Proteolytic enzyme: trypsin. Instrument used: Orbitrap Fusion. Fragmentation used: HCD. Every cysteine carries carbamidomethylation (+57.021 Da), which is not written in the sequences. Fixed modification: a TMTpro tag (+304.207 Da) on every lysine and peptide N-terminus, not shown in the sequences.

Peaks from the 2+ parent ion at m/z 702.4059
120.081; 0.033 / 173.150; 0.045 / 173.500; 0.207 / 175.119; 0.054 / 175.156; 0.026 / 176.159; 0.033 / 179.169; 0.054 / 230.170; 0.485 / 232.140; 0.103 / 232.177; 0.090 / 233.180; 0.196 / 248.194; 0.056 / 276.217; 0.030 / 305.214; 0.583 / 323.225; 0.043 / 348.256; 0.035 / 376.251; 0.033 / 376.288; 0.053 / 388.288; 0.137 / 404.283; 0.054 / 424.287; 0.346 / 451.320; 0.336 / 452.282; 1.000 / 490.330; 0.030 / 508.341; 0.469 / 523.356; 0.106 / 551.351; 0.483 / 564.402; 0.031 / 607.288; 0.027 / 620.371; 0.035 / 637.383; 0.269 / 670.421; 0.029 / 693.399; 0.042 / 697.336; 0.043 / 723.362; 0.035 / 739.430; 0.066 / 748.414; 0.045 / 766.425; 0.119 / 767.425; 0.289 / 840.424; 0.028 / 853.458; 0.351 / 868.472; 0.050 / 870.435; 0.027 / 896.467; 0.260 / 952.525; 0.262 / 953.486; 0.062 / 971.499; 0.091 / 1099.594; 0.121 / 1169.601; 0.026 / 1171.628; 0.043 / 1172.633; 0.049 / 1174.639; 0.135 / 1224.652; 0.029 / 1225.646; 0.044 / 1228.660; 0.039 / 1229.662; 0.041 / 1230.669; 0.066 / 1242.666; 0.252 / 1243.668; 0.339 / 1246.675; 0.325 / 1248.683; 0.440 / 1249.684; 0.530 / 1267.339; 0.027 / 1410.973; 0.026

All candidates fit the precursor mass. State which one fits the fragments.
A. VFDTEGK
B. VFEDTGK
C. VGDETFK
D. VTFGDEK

The answer is A, VFDTEGK.

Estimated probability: 90%
Fragment matches: y1 451.320, y2 508.341, y3 637.383, y5 853.458, b1 404.283, b2 551.351, b4 767.425, b5 896.467, b6 953.486, y2-H2O 490.330, a1 376.288, a2 523.356, a4 739.430, a5 868.472, parent-H2O 2+ 693.399, imm F 120.081, whole tag 305.214